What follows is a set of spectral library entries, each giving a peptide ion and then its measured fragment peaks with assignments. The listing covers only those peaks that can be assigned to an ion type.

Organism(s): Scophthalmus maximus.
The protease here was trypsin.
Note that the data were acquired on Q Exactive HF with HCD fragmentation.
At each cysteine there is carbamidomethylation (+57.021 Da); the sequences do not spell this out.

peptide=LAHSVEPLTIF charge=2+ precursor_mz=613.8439
[110.072,190](imm. H) [120.081,859](imm. F) [166.086,294](y1) [187.144,305](int. LT-CO) [215.138,239](int. LT)
[279.171,271](y2) [294.181,267](int. PLT-H2O) [312.193,80](int. PLT) [322.188,124](b3) [367.697,333](b7++)
[409.219,133](b4) [465.757,417](b9-H2O++) [474.761,300](b9++) [490.281,134](b5-H2O) [508.290,239](b5)
[619.321,110](b6-H2O) [637.331,979](b6) [734.376,134](b7) [847.469,286](b8) [930.506,1000](b9-H2O)
[948.508,536](b9)
Match probability: 99%